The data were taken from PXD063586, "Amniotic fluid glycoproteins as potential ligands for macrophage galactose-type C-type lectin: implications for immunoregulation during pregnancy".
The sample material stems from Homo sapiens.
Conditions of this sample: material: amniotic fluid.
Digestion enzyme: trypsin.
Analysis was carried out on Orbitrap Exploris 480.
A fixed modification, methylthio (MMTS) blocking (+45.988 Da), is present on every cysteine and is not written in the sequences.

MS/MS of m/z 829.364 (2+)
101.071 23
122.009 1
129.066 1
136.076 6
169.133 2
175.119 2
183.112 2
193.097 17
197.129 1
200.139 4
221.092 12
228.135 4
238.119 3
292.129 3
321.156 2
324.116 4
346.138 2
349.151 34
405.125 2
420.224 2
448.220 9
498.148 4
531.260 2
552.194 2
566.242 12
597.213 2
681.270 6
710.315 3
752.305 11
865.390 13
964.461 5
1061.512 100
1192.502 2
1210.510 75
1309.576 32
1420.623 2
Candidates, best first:
1. GYQVCPVLADIECR | firm, 99%
Elemental formula: C69H112N18O21S4; Intensity explained: 96%; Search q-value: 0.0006; Protein: Mucin-5B (MUC5B, Q9HC84); Protein positions: 1368-1381; Species: Homo sapiens
Interpreted peaks: immonium Q at 101.071 | immonium Y at 136.076 | int(PV-CO) at 169.133 | y1 at 175.119 | a2 at 193.097 | int(PV) at 197.129 | int(QV-CO) at 200.139 | b2 at 221.092 | int(QV) at 228.135 | int(YQ) at 292.129 | a3 at 321.156 | y2 at 324.116 | b3 at 349.151 | a4 at 420.224 | b4 at 448.220 | y9²⁺ at 531.260 | y4 at 566.242 | b5 at 597.213 | y5 at 681.270 | y12-H2O²⁺ at 710.315 | y6 at 752.305 | y7 at 865.390 | y8 at 964.461 | y9 at 1061.512 | y10-H2O at 1192.502 | y10 at 1210.510 | y11 at 1309.576 | y12-NH3 at 1420.623